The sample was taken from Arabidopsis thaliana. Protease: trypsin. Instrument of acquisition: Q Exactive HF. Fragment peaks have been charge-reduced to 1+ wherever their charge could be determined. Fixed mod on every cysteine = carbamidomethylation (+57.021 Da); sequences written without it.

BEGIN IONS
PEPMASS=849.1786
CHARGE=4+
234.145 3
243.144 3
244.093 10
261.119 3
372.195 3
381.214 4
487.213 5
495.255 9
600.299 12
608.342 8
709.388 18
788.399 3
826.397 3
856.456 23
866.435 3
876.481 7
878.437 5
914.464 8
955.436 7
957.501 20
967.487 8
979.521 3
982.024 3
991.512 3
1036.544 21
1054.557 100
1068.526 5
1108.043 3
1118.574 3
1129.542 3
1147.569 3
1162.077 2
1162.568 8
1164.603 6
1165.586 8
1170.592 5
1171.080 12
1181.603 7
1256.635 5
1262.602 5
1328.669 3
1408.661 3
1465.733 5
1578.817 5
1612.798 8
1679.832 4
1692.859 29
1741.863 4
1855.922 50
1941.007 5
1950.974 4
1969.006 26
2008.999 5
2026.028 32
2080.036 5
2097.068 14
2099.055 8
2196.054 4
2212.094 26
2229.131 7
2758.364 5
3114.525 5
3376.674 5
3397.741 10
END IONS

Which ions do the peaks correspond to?
y2 +SK (234.145), y3 +F (381.214), y4 +N (495.255), y5 +L (608.342), y6 +T (709.388), y7 +F (856.456), y8 +T (957.501), y9 +P (1054.557), b2 +NK (243.144), b4 +ED (487.213), b5 +L (600.299), b7 +PE (826.397), b8 +E (955.436), b9 +L (1068.526), b10 +I (1181.603), b11 +F (1328.669), b12 +H (1465.733), b13 +I (1578.817), b14 +N (1692.859), b15 +Y (1855.922), b16 +L (1969.006), b17 +G (2026.028), b18 +A (2097.068), b19 +D (2212.094), y9-H2O (1036.544), y10-H2O (1164.603), y10-NH3 (1165.586), b17-NH3 (2008.999), b18-NH3 (2080.036), b20-NH3++ (1162.077), a16 (1941.007), int. DQ (244.093)

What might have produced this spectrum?
NKEDLPEELIFHINYLGADQPTFTLNFSK
Probability correct: 98%

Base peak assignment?
Ion: y9. m/z: 1054.557. Corresponds to the last 9 residues (PTFTLNFSK), charge 1+.

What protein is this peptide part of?
Glutamate decarboxylase 1 (GAD1, Q42521), residues 292 to 320; it is shared, with other genes numbering 2.

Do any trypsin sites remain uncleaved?
The chain stayed uncut after K2, which makes 1.

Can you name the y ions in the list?
y2, y3, y4, y5, y6, y7, y8 and y9.